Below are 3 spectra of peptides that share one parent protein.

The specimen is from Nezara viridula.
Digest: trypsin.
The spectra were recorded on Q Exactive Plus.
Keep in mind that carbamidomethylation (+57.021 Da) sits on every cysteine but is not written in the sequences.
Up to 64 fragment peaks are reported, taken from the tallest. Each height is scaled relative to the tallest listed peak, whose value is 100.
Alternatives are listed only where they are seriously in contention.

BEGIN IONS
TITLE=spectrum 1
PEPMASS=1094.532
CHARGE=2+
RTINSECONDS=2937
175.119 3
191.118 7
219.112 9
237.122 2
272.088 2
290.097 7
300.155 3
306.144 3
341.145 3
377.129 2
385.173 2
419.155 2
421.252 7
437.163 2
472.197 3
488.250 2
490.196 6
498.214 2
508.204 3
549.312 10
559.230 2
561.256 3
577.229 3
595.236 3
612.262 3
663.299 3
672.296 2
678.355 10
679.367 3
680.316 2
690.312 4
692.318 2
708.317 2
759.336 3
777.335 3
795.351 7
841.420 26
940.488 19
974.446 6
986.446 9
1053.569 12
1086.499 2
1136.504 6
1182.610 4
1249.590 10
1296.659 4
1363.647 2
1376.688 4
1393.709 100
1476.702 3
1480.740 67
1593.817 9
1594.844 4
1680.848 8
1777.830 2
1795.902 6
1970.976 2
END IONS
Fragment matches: 175.119 -> y1+, 191.118 -> a2+, 219.112 -> b2+, 272.088 -> int SSD-H2O, 290.097 -> int SSD, 306.144 -> b3+, 341.145 -> int PNE, 377.129 -> int SSDS, 421.252 -> y3+, 437.163 -> int FSSD, 490.196 -> b5-H2O+, 508.204 -> b5+, 549.312 -> y4+, 577.229 -> b6-H2O+, 595.236 -> b6+, 678.355 -> y5+, 690.312 -> b7-H2O+, 708.317 -> b7+, 777.335 -> b8-H2O+, 795.351 -> b8+, 841.420 -> y6+, 940.488 -> y7+, 1053.569 -> y8+, 1182.610 -> y9+, 1296.659 -> y10+, 1376.688 -> y11-NH3+, 1393.709 -> y11+, 1480.740 -> y12+, 1593.817 -> y13+, 1680.848 -> y14+
Leading candidate: AFSSDSLSPNEIVYEQFVR (0.99)

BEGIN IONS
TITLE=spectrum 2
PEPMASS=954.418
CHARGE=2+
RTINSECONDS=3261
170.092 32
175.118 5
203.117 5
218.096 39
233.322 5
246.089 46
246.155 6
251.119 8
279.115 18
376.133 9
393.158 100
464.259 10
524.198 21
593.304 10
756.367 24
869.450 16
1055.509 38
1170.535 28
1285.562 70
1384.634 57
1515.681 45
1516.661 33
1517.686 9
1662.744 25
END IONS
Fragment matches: 175.118 -> y1+, 218.096 -> a2+, 246.089 -> b2+, 246.155 -> y2+, 251.119 -> int MF-CO, 279.115 -> int MF, 376.133 -> b3-NH3+, 393.158 -> b3+, 464.259 -> y4+, 524.198 -> b4+, 593.304 -> y5+, 756.367 -> y6+, 869.450 -> y7+, 1055.509 -> y9+, 1170.535 -> y10+, 1285.562 -> y11+, 1384.634 -> y12+, 1515.681 -> y13+, 1662.744 -> y14+
Leading candidate: NMFMVDDGELYEAFAR (0.99)

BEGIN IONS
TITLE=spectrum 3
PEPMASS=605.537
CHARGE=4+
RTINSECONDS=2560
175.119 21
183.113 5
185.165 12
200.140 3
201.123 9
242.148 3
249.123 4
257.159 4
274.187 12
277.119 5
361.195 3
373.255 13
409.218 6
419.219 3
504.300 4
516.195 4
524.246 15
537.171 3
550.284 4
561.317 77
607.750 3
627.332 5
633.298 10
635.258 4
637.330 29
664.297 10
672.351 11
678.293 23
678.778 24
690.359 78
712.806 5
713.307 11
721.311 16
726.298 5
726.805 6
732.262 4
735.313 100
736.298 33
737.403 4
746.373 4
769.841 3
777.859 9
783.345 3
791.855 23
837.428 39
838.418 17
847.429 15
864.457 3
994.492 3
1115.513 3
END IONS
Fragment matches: 175.119 -> y1+, 183.113 -> b2-H2O+, 201.123 -> b2+, 249.123 -> int FE-CO, 257.159 -> y2-NH3+, 274.187 -> y2+, 277.119 -> int FE, 373.255 -> y3+, 419.219 -> y7++, 504.300 -> y4+, 561.317 -> y5+, 672.351 -> y6-H2O+, 678.293 -> b12++, 690.359 -> y6+, 726.805 -> b13-NH3++, 735.313 -> b13++, 783.345 -> b14-NH3++, 791.855 -> b14++, 837.428 -> y7+
Leading candidate: ISATTHNHACDFNIFEGMVVR (0.99)

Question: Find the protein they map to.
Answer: dihydropyrimidinase (NEZAVI_LOCUS15669, A0A9P0MZF7).

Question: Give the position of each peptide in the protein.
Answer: NMFMVDDGELYEAFAR (175-190), ISATTHNHACDFNIFEGMVVR (423-443), AFSSDSLSPNEIVYEQFVR (576-594).

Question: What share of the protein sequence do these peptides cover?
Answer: 9% coverage, from 56 of 610 residues.